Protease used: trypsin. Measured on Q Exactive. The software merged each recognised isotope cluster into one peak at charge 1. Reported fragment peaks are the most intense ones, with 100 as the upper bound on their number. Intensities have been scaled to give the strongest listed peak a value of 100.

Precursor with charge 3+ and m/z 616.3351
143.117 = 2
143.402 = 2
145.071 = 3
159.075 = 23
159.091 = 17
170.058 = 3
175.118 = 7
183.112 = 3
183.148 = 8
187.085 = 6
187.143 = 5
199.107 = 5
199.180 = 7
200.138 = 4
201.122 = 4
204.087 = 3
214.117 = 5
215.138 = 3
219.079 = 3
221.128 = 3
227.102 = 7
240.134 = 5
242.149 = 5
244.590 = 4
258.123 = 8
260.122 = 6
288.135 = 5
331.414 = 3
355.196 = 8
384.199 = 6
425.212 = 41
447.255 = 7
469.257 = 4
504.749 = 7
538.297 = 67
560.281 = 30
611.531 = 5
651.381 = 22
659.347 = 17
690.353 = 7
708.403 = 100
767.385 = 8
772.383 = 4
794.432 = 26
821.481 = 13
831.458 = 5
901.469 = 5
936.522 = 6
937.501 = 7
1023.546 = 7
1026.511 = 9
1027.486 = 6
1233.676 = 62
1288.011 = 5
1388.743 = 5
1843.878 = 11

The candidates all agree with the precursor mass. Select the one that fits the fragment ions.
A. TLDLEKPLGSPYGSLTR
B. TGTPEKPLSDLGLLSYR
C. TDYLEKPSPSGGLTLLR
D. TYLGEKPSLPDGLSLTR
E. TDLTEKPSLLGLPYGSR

TGTPEKPLSDLGLLSYR, candidate B. Matching b and y ions: 2 for A, 13 for B, 1 for C, 1 for D and 1 for E.

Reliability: 0.99
Identified fragments: y6 = 708.40, y4 = 538.30, y11 = 1233.68, y3 = 425.21, y14++ = 794.43, b2 = 159.08, y5 = 651.38, y7 = 821.48, b10 = 1026.51, int. PEK = 355.20, b10-H2O++ = 504.75, y1 = 175.12, int. PE = 227.10, y9 = 1023.55, b3 = 260.12, y8 = 936.52, int. TP = 199.11, int. LS = 201.12, int. LS-H2O = 183.11